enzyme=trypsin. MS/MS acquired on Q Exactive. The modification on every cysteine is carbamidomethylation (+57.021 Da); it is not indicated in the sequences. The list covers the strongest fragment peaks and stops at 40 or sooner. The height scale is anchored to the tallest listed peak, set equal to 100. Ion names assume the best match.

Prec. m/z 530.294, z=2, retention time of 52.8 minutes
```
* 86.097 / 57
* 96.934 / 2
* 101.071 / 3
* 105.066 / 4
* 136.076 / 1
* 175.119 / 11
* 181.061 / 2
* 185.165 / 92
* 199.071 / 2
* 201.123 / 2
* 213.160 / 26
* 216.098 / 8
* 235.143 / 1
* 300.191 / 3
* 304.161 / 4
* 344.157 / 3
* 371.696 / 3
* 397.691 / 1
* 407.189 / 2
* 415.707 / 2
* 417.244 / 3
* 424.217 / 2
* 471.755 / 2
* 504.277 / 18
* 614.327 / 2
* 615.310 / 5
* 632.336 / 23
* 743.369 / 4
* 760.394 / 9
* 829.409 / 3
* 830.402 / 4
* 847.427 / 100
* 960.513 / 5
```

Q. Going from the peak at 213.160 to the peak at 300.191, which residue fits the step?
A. The separation is 87.031, consistent with serine (S) at residue mass 87.032.

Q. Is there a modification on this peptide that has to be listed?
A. Negative.

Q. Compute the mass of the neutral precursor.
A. The calculation (m/z − 1.00728) × 2 returns 1058.573 Da.

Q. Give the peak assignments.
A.
* 175.119 = y1+
* 304.161 = y2+
* 417.244 = y3+
* 504.277 = y4+
* 632.336 = y5+
* 760.394 = y6+
* 847.427 = y7+
* 424.217 = y7++
* 960.513 = y8+
* 213.160 = b2+
* 300.191 = b3+
* 614.327 = y5-H2O+
* 615.310 = y5-NH3+
* 743.369 = y6-NH3+
* 371.696 = y6-H2O++
* 829.409 = y7-H2O+
* 830.402 = y7-NH3+
* 415.707 = y7-NH3++
* 471.755 = y8-H2O++
* 185.165 = a2+
* 201.123 = int. IS
* 216.098 = int. SQ
* 344.157 = int. SQQ
* 86.097 = immonium L/I
* 101.071 = immonium Q

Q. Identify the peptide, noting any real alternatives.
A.
1. VISQQSLER	confident

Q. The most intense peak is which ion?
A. The ion y7+ gives the peak at m/z 847.427; it corresponds to the last 7 residues (SQQSLER), charge 1+.

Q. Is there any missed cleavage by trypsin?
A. No.

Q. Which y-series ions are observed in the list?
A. y1, y2, y3, y4, y5, y6, y7 and y8.